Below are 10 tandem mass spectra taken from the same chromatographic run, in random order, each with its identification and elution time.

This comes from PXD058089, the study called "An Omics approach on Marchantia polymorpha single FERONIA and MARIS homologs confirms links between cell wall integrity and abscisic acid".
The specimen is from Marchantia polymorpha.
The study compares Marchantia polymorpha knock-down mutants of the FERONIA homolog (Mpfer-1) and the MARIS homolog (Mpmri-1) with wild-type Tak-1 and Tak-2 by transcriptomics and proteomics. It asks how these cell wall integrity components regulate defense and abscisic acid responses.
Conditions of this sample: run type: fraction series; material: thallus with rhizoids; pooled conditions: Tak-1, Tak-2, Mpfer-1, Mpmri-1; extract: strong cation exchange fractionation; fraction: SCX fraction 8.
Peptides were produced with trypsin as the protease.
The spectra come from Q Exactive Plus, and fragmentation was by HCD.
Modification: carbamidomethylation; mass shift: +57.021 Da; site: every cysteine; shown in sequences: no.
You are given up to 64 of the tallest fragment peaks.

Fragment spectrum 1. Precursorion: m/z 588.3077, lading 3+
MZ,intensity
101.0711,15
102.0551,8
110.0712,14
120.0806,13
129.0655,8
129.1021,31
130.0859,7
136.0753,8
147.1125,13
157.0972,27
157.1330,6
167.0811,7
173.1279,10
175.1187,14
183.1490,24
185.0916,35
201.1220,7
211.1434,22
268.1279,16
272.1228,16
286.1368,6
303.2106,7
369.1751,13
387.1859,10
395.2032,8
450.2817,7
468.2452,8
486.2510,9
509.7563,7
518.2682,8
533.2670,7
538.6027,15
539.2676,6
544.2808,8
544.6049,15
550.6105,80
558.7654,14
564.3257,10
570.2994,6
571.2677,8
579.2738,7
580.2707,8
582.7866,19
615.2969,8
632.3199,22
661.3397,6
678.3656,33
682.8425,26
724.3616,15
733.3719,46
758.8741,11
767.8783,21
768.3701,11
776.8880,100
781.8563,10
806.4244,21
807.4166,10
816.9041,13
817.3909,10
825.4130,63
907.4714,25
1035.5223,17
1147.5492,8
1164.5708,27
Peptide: IPSTTVEQTQNNFRK 99%
Peaks accounted for: 147.1125 y1+; 303.2106 y2+; 450.2817 y3+; 564.3257 y4+; 678.3656 y5+; 806.4244 y6+; 907.4714 y7+; 1035.5223 y8+; 518.2682 y8++; 1164.5708 y9+; 582.7866 y9++; 632.3199 y10++; 682.8425 y11++; 733.3719 y12++; 776.8880 y13++; 825.4130 y14++; 550.6105 y14+++; 211.1434 b2+; 129.1021 y1-H2O+; 130.0859 y1-NH3+; 661.3397 y5-NH3+; 395.2032 y6-NH3++; 509.7563 y8-NH3++; 1147.5492 y9-NH3+; 724.3616 y12-H2O++; 767.8783 y13-H2O++; 768.3701 y13-NH3++; 816.9041 y14-NH3++; 183.1490 a2+; 157.0972 internal PS-CO; 167.0811 internal PS-H2O; 173.1279 internal TV-CO; 185.0916 internal PS; 201.1220 internal TV; 268.1279 internal PST-H2O; 286.1368 internal PST; 387.1859 internal PSTT; 486.2510 internal PSTTV; 615.2969 internal PSTTVE; 101.0711 imm Q; 102.0551 imm E; 120.0806 imm F
Elution time: 42.4 minutes

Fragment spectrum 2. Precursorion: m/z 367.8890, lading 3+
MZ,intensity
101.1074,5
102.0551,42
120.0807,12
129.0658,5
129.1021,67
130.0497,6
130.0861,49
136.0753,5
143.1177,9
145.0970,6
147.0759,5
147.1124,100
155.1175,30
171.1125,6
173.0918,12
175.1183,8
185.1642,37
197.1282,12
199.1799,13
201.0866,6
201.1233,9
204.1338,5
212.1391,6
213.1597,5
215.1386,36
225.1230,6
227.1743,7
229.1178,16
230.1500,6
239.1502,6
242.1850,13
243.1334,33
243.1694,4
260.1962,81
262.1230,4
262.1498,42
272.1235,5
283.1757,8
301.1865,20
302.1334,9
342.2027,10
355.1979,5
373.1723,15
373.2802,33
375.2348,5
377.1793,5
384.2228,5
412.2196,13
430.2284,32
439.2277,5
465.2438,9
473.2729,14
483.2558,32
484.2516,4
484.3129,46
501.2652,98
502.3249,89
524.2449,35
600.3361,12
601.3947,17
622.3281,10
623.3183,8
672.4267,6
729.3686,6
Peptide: KTAEAVEILK 99%
Peaks accounted for: 147.1124 y1+; 260.1962 y2+; 373.2802 y3+; 502.3249 y4+; 601.3947 y5+; 672.4267 y6+; 230.1500 b2+; 301.1865 b3+; 430.2284 b4+; 501.2652 b5+; 600.3361 b6+; 129.1021 y1-H2O+; 130.0861 y1-NH3+; 242.1850 y2-H2O+; 243.1694 y2-NH3+; 484.3129 y4-H2O+; 212.1391 b2-H2O+; 283.1757 b3-H2O+; 412.2196 b4-H2O+; 483.2558 b5-H2O+; 101.1074 a1+; 473.2729 a5+; 143.1177 internal AV-CO; 145.0970 internal TA-CO; 171.1125 internal AV; 173.0918 internal TA; 199.1799 internal IL-CO; 201.0866 internal AE; 201.1233 internal VE-CO; 215.1386 internal EI-CO; 225.1230 internal EI-H2O; 227.1743 internal IL; 229.1178 internal VE; 243.1334 internal EI; 272.1235 internal AEA; 302.1334 internal TAE; 342.2027 internal VEI; 373.1723 internal TAEA; 102.0551 imm E
Elution time: 39.3 minutes

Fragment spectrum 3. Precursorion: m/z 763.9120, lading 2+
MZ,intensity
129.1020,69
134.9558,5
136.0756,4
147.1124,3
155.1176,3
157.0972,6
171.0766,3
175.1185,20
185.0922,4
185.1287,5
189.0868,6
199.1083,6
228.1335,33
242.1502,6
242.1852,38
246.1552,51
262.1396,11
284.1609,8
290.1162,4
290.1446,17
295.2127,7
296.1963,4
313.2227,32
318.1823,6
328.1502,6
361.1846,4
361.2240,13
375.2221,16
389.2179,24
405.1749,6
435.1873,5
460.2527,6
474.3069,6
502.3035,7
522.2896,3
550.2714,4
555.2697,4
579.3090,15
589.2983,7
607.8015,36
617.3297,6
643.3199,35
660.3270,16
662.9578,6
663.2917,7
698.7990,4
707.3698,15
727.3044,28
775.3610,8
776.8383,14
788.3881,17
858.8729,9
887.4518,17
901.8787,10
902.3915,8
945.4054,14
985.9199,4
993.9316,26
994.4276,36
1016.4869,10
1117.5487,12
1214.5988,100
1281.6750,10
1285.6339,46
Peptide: LKAPTEVQAEVDAR 99%
Peaks accounted for: 175.1185 y1+; 246.1552 y2+; 361.1846 y3+; 460.2527 y4+; 589.2983 y5+; 660.3270 y6+; 788.3881 y7+; 887.4518 y8+; 1016.4869 y9+; 1117.5487 y10+; 1214.5988 y11+; 607.8015 y11++; 1285.6339 y12+; 643.3199 y12++; 707.3698 y13++; 242.1852 b2+; 313.2227 b3+; 1281.6750 b12+; 550.2714 y10-H2O++; 295.2127 b3-H2O+; 296.1963 b3-NH3+; 199.1083 internal PT; 228.1335 internal VQ; 328.1502 internal PTE
Elution time: 50.3 minutes

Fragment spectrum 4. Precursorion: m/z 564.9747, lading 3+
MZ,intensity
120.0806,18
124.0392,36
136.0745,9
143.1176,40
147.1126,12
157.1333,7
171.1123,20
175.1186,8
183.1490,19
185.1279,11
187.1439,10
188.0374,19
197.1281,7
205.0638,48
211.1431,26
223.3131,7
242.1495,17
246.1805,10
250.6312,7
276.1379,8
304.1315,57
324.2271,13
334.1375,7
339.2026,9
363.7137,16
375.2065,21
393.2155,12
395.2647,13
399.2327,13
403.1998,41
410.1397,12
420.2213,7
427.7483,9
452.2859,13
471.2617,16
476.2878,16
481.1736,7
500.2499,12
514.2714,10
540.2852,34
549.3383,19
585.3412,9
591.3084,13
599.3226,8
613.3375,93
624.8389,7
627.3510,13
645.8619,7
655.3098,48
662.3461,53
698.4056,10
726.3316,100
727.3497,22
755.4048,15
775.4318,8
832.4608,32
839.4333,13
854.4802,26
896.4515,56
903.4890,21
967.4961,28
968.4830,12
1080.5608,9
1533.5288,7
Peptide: GM(+15.99)VVPLIAGIADFM(+15.99)VK 99%
Peaks accounted for: 147.1126 y1+; 246.1805 y2+; 393.2155 y3+; 540.2852 y4+; 655.3098 y5+; 839.4333 y7+; 420.2213 y7++; 896.4515 y8+; 967.4961 y9+; 645.8619 y12++; 205.0638 b2+; 304.1315 b3+; 403.1998 b4+; 500.2499 b5+; 613.3375 b6+; 854.4802 b9+; 375.2065 y3-H2O+; 476.2878 y4-CH4SO+; 591.3084 y5-CH4SO+; 662.3461 y6-CH4SO+; 775.4318 y7-CH4SO+; 903.4890 y9-CH4SO+; 339.2026 b4-CH4SO+; 549.3383 b6-CH4SO+; 276.1379 a3+; 585.3412 a6+; 143.1176 internal GI-CO; 157.1333 internal IA-CO; 171.1123 internal GI; 183.1490 internal PL-CO; 185.1279 internal IA; 197.1281 internal VP; 211.1431 internal PL; 242.1495 internal IAG; 324.2271 internal PLI; 334.1375 internal ADF; 395.2647 internal PLIA; 410.1397 internal DFM(+15.99); 452.2859 internal PLIAG; 481.1736 internal ADFM(+15.99); 120.0806 imm F
Elution time: 94.2 minutes

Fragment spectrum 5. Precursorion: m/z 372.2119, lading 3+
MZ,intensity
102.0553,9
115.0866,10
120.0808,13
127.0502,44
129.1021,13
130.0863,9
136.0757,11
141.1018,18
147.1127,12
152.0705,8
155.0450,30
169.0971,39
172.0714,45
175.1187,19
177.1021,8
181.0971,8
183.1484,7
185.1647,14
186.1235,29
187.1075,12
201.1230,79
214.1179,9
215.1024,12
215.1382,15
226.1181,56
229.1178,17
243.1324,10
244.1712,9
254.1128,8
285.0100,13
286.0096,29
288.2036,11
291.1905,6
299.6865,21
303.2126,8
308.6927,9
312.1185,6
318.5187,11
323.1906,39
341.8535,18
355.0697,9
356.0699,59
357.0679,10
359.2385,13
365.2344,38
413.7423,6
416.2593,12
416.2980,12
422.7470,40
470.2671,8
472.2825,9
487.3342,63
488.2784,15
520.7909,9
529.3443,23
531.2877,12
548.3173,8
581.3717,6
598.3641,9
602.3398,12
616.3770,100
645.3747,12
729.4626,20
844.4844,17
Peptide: GNVDIEALRK 99%
Peaks accounted for: 147.1127 y1+; 303.2126 y2+; 416.2980 y3+; 487.3342 y4+; 244.1712 y4++; 616.3770 y5+; 308.6927 y5++; 729.4626 y6+; 365.2344 y6++; 844.4844 y7+; 422.7470 y7++; 472.2825 y8++; 172.0714 b2+; 129.1021 y1-H2O+; 130.0863 y1-NH3+; 598.3641 y5-H2O+; 299.6865 y5-H2O++; 413.7423 y7-H2O++; 520.7909 y9-NH3++; 155.0450 b2-NH3+; 254.1128 b3-NH3+; 102.0553 imm E
Elution time: 42.2 minutes

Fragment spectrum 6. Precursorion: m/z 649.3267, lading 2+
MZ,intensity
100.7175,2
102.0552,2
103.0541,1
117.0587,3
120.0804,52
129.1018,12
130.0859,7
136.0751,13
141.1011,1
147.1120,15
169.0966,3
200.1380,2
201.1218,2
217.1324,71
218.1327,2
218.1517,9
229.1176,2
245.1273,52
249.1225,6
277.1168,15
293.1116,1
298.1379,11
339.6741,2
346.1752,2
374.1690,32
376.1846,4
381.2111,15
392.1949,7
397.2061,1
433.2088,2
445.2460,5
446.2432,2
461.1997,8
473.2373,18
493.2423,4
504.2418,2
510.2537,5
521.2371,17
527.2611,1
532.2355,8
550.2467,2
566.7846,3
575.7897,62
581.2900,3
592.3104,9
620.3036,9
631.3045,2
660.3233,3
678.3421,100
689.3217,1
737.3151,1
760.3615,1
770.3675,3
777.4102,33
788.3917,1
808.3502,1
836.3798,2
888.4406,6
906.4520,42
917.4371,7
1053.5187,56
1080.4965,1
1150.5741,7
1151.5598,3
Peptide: FPFEVPAEYAK 99%
Peaks accounted for: 147.1120 y1+; 218.1517 y2+; 381.2111 y3+; 510.2537 y4+; 581.2900 y5+; 678.3421 y6+; 339.6741 y6++; 777.4102 y7+; 906.4520 y8+; 1053.5187 y9+; 527.2611 y9++; 1150.5741 y10+; 575.7897 y10++; 245.1273 b2+; 392.1949 b3+; 521.2371 b4+; 620.3036 b5+; 788.3917 b7+; 917.4371 b8+; 1080.4965 b9+; 129.1018 y1-H2O+; 130.0859 y1-NH3+; 200.1380 y2-H2O+; 201.1218 y2-NH3+; 888.4406 y8-H2O+; 566.7846 y10-H2O++; 217.1324 a2+; 493.2423 a4+; 592.3104 a5+; 141.1011 internal PA-CO; 169.0966 internal PA; 229.1176 internal EV; 249.1225 internal FE-CO; 277.1168 internal FE; 293.1116 internal EY; 298.1379 internal PAE; 374.1690 internal PFE; 376.1846 internal FEV; 397.2061 internal EVPA; 461.1997 internal PAEY; 473.2373 internal PFEV; 532.2355 internal PAEYA; 102.0552 imm E; 120.0804 imm F; 136.0751 imm Y
Elution time: 81.2 minutes

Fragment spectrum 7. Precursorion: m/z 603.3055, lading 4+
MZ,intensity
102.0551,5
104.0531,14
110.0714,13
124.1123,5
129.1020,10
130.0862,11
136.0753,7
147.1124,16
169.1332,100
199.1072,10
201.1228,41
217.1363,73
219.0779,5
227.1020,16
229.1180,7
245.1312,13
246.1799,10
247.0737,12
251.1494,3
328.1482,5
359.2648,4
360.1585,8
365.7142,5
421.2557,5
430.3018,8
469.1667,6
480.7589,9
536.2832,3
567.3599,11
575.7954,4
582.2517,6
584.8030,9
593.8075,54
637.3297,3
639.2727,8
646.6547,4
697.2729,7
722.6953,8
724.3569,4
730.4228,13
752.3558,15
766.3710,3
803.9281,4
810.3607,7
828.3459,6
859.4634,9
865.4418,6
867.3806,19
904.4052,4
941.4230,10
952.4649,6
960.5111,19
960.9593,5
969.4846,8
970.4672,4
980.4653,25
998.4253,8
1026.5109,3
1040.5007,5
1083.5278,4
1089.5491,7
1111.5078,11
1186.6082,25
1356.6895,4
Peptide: LMDIDSEHLGIPETEYHAIVK 99%
Peaks accounted for: 147.1124 y1+; 246.1799 y2+; 359.2648 y3+; 430.3018 y4+; 567.3599 y5+; 730.4228 y6+; 365.7142 y6++; 859.4634 y7+; 960.5111 y8+; 480.7589 y8++; 1089.5491 y9+; 1186.6082 y10+; 593.8075 y10++; 803.9281 y14++; 536.2832 y14+++; 969.4846 y17++; 646.6547 y17+++; 1083.5278 y19++; 722.6953 y19+++; 766.3710 y20+++; 245.1312 b2+; 360.1585 b3+; 1111.5078 b10+; 129.1020 y1-H2O+; 130.0862 y1-NH3+; 584.8030 y10-H2O++; 960.9593 y17-NH3++; 217.1363 a2+; 199.1072 internal PE-CO; 201.1228 internal DI-CO; 219.0779 internal MD-CO; 227.1020 internal PE; 229.1180 internal DI; 247.0737 internal MD; 251.1494 internal HL; 328.1482 internal PET; 421.2557 internal HLGI; 469.1667 internal DSEH; 102.0551 imm E; 104.0531 imm M; 110.0714 imm H; 136.0753 imm Y
Elution time: 81.1 minutes

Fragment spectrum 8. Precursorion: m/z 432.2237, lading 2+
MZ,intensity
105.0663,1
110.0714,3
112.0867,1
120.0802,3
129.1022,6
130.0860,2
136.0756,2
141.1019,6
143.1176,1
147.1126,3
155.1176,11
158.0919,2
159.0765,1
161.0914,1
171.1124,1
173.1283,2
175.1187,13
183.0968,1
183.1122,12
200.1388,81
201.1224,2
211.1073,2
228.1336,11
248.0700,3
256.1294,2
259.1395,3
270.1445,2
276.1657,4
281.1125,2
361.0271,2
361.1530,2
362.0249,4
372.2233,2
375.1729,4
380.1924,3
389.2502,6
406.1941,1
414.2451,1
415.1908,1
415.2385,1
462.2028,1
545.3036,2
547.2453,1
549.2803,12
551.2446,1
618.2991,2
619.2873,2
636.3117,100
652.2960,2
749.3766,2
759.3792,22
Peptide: NISCLTR 99%
Peaks accounted for: 175.1187 y1+; 276.1657 y2+; 389.2502 y3+; 549.2803 y4+; 636.3117 y5+; 228.1336 b2+; 158.0919 y1-NH3+; 259.1395 y2-NH3+; 372.2233 y3-NH3+; 618.2991 y5-H2O+; 619.2873 y5-NH3+; 211.1073 b2-NH3+; 200.1388 a2+; 173.1283 internal IS-CO; 183.1122 internal IS-H2O; 201.1224 internal IS; 248.0700 internal SC; 361.1530 internal ISC; 462.2028 internal SCLT; 112.0867 imm R-NH3
Elution time: 29.2 minutes

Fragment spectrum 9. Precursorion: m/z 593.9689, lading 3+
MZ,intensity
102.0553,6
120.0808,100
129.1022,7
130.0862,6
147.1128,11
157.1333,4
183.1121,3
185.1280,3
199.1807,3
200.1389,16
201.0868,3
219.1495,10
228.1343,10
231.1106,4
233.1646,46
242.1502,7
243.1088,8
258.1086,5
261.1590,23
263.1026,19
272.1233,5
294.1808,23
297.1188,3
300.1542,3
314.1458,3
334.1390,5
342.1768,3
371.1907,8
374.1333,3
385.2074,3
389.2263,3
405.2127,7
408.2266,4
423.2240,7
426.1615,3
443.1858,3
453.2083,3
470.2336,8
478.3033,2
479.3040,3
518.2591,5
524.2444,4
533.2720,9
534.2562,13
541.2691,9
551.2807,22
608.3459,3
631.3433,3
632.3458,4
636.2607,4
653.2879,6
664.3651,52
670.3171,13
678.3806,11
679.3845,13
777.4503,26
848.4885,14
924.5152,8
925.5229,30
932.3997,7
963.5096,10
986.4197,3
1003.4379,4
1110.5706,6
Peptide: NLNQAEFDALLQEFK 99%
Peaks accounted for: 147.1128 y1+; 294.1808 y2+; 423.2240 y3+; 551.2807 y4+; 664.3651 y5+; 777.4503 y6+; 389.2263 y6++; 848.4885 y7+; 963.5096 y8+; 1110.5706 y9+; 518.2591 y13+++; 228.1343 b2+; 342.1768 b3+; 470.2336 b4+; 541.2691 b5+; 670.3171 b6+; 932.3997 b8+; 1003.4379 b9+; 129.1022 y1-H2O+; 130.0862 y1-NH3+; 405.2127 y3-H2O+; 533.2720 y4-H2O+; 534.2562 y4-NH3+; 453.2083 b4-NH3+; 524.2444 b5-NH3+; 653.2879 b6-NH3+; 986.4197 b9-NH3+; 200.1389 a2+; 157.1333 internal AL-CO; 185.1280 internal AL; 201.0868 internal AE; 242.1502 internal LQ; 243.1088 internal NQ; 258.1086 internal QE; 263.1026 internal FD; 300.1542 internal DAL; 314.1458 internal NQA; 334.1390 internal FDA; 371.1907 internal LQE; 443.1858 internal NQAE; 102.0553 imm E; 120.0808 imm F
Apparently also in the isolation window: FLFVAEAIFK (2+), giving 261.1590 b2+; 408.2266 b3+; 478.3033 y4+; 678.3806 y6+; 924.5152 y8+
Elution time: 93.9 minutes

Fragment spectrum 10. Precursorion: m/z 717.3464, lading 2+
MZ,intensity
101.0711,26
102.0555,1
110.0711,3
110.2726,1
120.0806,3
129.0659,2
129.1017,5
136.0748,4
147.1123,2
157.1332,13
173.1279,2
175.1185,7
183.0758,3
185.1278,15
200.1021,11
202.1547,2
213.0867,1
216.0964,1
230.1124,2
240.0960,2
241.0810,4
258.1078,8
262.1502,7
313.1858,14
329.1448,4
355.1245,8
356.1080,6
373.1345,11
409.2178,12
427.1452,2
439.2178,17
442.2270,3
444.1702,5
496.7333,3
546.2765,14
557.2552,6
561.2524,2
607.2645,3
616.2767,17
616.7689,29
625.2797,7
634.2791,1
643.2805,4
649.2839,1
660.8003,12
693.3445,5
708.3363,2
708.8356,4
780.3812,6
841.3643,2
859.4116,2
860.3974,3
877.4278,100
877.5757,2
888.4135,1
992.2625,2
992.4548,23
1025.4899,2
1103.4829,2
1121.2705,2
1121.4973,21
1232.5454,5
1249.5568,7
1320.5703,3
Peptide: LAQEDPSFHFSR 99%
Peaks accounted for: 175.1185 y1+; 262.1502 y2+; 409.2178 y3+; 546.2765 y4+; 693.3445 y5+; 780.3812 y6+; 877.4278 y7+; 439.2178 y7++; 992.4548 y8+; 496.7333 y8++; 1121.4973 y9+; 561.2524 y9++; 1249.5568 y10+; 625.2797 y10++; 660.8003 y11++; 185.1278 b2+; 313.1858 b3+; 442.2270 b4+; 557.2552 b5+; 888.4135 b8+; 859.4116 y7-H2O+; 860.3974 y7-NH3+; 1103.4829 y9-H2O+; 616.2767 y10-H2O++; 616.7689 y10-NH3++; 157.1332 a2+; 708.3363 parent-H2O++; 200.1021 internal AQ; 213.0867 internal DP; 230.1124 internal QE-CO; 240.0960 internal QE-H2O; 258.1078 internal QE; 329.1448 internal AQE; 355.1245 internal QED-H2O; 373.1345 internal QED; 444.1702 internal AQED; 101.0711 imm Q; 102.0555 imm E; 110.0711 imm H; 120.0806 imm F
Elution time: 54.4 minutes